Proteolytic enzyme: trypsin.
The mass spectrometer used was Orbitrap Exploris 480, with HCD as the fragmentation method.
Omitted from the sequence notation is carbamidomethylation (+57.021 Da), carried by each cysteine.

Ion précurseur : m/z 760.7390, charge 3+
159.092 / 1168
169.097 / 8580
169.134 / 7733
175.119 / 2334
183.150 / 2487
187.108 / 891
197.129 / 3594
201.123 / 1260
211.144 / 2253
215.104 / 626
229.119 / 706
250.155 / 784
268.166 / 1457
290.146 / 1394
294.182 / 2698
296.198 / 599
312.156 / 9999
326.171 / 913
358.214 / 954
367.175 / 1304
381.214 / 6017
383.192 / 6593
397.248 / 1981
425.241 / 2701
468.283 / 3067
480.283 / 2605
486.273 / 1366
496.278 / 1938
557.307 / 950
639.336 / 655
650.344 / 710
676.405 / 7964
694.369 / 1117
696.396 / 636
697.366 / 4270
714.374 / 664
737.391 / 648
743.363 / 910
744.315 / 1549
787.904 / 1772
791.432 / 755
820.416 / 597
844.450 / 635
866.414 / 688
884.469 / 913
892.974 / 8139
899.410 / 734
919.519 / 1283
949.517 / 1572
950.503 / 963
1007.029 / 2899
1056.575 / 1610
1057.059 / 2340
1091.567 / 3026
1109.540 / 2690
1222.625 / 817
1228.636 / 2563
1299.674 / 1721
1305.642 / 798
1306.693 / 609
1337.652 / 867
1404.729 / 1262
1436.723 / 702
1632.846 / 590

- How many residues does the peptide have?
  The peptide has 21 residues.

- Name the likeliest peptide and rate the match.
  APVDLPIFQAHGDKDPVVSFK
Confidence: 0.99

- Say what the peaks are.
  b2	169.097
int(PV-CO)	169.134
int(LP-CO)	183.150
int(VS)	187.108
int(PV)	197.129
int(DL-CO)	201.123
int(LP)	211.144
int(VD)	215.104
int(DL)	229.119
b3-H2O	250.155
b3	268.166
y2	294.182
int(PVV)	296.198
int(PVD)	312.156
int(DLP)	326.171
int(PIF)	358.214
y3	381.214
b4	383.192
int(PVDL)	425.241
a5	468.283
y4	480.283
int(PIFQ)	486.273
b5	496.278
int(PIFQA)	557.307
y12(2+)	650.344
y6	676.405
int(PIFQAH)	694.369
y13(2+)	714.374
y14(2+)	787.904
y7	791.432
y15(2+)	844.450
y16(2+)	892.974
y8	919.519
y17(2+)	949.517
b18(2+)	950.503
y18(2+)	1007.029
y10	1091.567
y11	1228.636
y12	1299.674

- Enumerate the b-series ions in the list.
  b2, b3, b4, b5 and b18.